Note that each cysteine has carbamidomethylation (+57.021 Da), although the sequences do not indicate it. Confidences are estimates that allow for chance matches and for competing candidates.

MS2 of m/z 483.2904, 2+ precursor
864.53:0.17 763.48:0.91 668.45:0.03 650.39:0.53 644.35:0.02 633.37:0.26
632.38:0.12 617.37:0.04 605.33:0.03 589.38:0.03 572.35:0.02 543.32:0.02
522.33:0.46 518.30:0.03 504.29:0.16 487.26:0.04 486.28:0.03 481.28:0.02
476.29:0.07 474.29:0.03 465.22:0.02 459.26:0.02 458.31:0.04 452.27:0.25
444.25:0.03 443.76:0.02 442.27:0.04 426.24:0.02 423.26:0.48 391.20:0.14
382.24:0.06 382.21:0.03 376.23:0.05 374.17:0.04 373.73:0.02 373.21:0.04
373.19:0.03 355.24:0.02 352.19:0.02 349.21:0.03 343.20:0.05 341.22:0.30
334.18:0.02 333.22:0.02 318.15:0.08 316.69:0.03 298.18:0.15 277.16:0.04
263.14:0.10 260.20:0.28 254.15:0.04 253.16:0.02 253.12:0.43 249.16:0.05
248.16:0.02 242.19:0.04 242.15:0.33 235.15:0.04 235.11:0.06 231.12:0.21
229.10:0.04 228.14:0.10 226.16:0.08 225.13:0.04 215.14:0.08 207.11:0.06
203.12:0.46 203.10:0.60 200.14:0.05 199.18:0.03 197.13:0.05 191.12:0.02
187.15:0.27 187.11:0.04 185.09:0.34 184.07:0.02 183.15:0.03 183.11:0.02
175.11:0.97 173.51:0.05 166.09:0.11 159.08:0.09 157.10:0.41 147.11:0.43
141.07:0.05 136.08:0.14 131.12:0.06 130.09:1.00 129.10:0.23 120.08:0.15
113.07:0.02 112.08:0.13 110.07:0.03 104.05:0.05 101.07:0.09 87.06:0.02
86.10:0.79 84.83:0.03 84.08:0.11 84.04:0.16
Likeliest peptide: TLNLTYIK
Confidence: tentative, 40%
Not ruled out: TNLLTYIK [doubtful, 35%]
The order of two neighbouring residues is in doubt.
Measured neutral mass: 964.566 Da
Peak assignments (top candidate): 84.08 -> immonium K-NH3, 86.10 -> immonium L/I, 87.06 -> immonium N, 129.10 -> y_1-H2O+, 130.09 -> y_1-NH3+, 136.08 -> immonium Y, 147.11 -> y_1+, 187.15 -> a_2+, 197.13 -> b_2-H2O+, 215.14 -> b_2+, 242.19 -> y_2-H2O+, 260.20 -> y_2+, 341.22 -> int. LNL, 376.23 -> y_6++, 423.26 -> y_3+, 442.27 -> b_4+, 474.29 -> precursor-H2O++, 543.32 -> b_5+, 864.53 -> y_7+

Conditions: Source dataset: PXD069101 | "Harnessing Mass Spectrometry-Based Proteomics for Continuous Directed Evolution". Taxon: Saccharomyces cerevisiae. The sample: method: nano C18 LC, Orbitrap Fusion DDA, label-free. Proteolytic enzyme: trypsin. Spectra were acquired by HCD fragmentation.